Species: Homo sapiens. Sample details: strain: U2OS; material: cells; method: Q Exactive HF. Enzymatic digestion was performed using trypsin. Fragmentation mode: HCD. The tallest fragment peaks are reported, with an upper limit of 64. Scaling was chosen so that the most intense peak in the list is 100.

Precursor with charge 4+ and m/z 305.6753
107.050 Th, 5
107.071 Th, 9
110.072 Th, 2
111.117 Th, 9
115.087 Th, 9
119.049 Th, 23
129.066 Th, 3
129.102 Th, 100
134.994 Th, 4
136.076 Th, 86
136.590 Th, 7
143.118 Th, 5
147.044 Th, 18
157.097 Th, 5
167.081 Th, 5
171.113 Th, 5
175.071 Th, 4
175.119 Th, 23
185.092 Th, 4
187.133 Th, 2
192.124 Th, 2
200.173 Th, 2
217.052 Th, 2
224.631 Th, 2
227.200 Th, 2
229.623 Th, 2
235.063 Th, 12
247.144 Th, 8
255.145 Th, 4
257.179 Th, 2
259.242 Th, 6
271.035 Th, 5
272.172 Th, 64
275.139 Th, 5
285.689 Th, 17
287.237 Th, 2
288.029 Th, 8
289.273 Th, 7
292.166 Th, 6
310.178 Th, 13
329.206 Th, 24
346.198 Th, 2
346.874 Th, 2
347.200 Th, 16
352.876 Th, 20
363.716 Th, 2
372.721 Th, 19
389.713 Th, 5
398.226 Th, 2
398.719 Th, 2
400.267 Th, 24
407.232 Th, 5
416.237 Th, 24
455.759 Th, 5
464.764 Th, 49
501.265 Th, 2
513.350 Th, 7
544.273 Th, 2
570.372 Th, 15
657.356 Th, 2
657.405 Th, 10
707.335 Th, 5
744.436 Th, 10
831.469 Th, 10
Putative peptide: YKPSSSGLKPR
Confidence in the match: 99%
Modified residues: none | Molecular formula: C54H90N16O16 | Mass error: +0.0 ppm | Backbone bonds with an ion: 10 of 10 | Protein: Homeodomain-interacting protein kinase 1 (HIPK1, Q86Z02) | Residues the ladder does not order: none
Labelled peaks: 136.08 [Y immonium], 272.17 [y2], 464.76 [y9²⁺], 400.27 [y3], 416.24 [y8²⁺], 329.21 [y6²⁺], 175.12 [y1], 352.88 [y10³⁺], 372.72 [y7²⁺], 285.69 [y5²⁺], 570.37 [y5], 310.18 [y9³⁺], 657.41 [y6], 744.44 [y7], 831.47 [y8], 513.35 [y4], 136.59 [y2²⁺], 292.17 [b2], 143.12 [int. GL-CO], 157.10 [int. PS-CO], 407.23 [y8-H2O²⁺], 275.14 [b2-NH3], 167.08 [int. PS-H2O], 171.11 [int. GL], 455.76 [y9-H2O²⁺], 707.34 [b7], 255.15 [y2-NH3], 175.07 [int. SS], 185.09 [int. PS], 192.12 [y3-NH3²⁺], 229.62 [b4-H2O²⁺], 257.18 [y4²⁺], 363.72 [y7-H2O²⁺]